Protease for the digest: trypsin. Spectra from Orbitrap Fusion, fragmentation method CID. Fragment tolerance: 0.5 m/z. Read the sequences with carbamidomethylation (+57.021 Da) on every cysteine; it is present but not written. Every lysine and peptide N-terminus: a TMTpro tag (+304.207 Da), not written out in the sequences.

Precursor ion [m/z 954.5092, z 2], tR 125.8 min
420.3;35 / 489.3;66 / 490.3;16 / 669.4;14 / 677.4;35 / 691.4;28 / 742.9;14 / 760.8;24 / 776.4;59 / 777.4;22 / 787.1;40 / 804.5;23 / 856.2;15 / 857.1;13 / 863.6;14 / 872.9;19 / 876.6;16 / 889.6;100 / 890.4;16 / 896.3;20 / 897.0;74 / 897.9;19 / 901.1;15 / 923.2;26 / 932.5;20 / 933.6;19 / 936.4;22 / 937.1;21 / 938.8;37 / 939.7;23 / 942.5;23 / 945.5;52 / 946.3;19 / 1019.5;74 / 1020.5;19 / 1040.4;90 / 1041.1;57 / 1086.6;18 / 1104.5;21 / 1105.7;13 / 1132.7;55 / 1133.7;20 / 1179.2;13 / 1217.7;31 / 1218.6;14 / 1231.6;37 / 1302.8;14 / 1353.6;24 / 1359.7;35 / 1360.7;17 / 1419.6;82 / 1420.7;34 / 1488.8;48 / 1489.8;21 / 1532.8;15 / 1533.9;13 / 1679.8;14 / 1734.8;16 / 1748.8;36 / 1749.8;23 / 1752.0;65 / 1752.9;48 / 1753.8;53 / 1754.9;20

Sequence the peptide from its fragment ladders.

Neutral mass 1907.004 Da (precursor m/z 954.5092, 2+).

y series | from C-terminus | start H2O + H+ (19.018):
y? 489.3: +470.3 = a stretch of undetermined residues
y? 691.4: +202.1 = possibly A + M, or D + S, or T + T
y? 804.5: +113.1 = L/I
y? 932.5: +128.0 = Q
y? 1019.5: +87.0 = S
y? 1132.7: +113.2 = L/I
y? 1231.6: +98.9 = V
y? 1302.8: +71.2 = A
y? 1359.7: +56.9 = G
y? 1488.8: +129.1 = E
Whole peptide (MH+) minus the last y ion: 419.2 = D with the terminal +304.21

Beginning at a proton (1.007), read the b ions from the N-terminus:
b1 420.3: +419.3 = D with the terminal +304.21
b? 677.4: +257.1 = possibly A + W, or C(+57.02) + P, or E + Q, or R + T
b? 776.4: +99.0 = V
b? 889.6: +113.2 = L/I
b? 1104.5: +214.9 = possibly N + T, or Q + S
b? 1217.7: +113.2 = L/I
b? 1419.6: +201.9 = possibly A + M, or D + S, or T + T
b? 1532.8: +113.2 = L/I
From the last b ion to the whole peptide (MH+ - H2O): 357.2 = a stretch of undetermined residues

Together the steps give DEGAVLSQL[201.9]L[357.2], with each open stretch written as its mass. I and L are not distinguished.

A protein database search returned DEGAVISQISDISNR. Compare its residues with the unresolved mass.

Gap 201.9 -> SD (202.059)
Gap 357.2 -> SNR (357.176)
Its calculated mass is 1906.992 Da, and the precursor gives 1907.004.

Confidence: near certain, 99%
Fragment assignments: 489.3 (y4); 691.4 (y6); 804.5 (y7); 932.5 (y8); 1019.5 (y9); 1132.7 (y10); 1231.6 (y11); 1302.8 (y12); 1359.7 (y13); 1488.8 (y14); 420.3 (b1); 677.4 (b4); 776.4 (b5); 889.6 (b6); 1104.5 (b8); 1217.7 (b9); 1419.6 (b11); 1532.8 (b12); 1086.6 (b8-H2O); 945.5 (prec-H2O 2+); 490.3 (y4 isotope); 777.4 (b5 isotope); 890.4 (b6 isotope); 1020.5 (y9 isotope); 1105.7 (b8 isotope); 1133.7 (y10 isotope); 1218.6 (b9 isotope); 1360.7 (y13 isotope); 1420.7 (b11 isotope); 1489.8 (y14 isotope); 1533.9 (b12 isotope)